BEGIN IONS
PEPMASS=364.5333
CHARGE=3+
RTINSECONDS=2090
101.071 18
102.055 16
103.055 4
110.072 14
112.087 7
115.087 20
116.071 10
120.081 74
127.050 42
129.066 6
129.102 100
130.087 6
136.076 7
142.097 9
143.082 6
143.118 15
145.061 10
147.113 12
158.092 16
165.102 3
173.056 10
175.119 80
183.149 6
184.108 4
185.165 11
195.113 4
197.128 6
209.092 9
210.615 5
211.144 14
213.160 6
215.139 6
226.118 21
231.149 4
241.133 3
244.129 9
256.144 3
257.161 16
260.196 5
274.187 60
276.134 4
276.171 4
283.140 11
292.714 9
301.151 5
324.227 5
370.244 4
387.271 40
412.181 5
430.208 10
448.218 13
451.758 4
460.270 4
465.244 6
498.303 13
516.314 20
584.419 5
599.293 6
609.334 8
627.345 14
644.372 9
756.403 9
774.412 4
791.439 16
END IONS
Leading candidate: GDKFQELVR
Certainty: very high, 99%
Not ruled out: n/a
Modified residues: none | Chemical formula: C48H78N14O15 | Calculated mass: 1090.5771 Da | Explained intensity: 56% | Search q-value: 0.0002 | Observed mass: 1090.578 Da | Residues the ladder does not order: G1-D2
Fragment annotation: 101.071 = immonium Q, 102.055 = immonium E, 112.087 = immonium R-NH3, 120.081 = immonium F, 145.061 = a2, 158.092 = y1-NH3, 173.056 = b2, 175.119 = y1, 185.165 = int(LV-CO), 213.160 = int(LV), 244.129 = int(DK), 257.161 = y2-NH3, 274.187 = y2, 276.134 = int(FQ), 276.171 = int(KF), 283.140 = b3-H2O, 301.151 = b3, 370.244 = y3-NH3, 387.271 = y3, 430.208 = b4-H2O, 448.218 = b4, 451.758 = y7-NH3^2, 460.270 = y7^2, 498.303 = y4-H2O, 516.314 = y4, 627.345 = y5-NH3, 644.372 = y5, 774.412 = y6-NH3, 791.439 = y6

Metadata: Species sampled: Synechococcus elongatus PCC 7942 = FACHB-805. Sample details: strain: PCC 7942; material: isolated thylakoid membranes; genotype: wild type; medium: BG11; treatment: growth light (40 µmol photons m-2 s-1); time: 14 days. The proteins underwent trypsin digestion. Instrument: Q Exactive.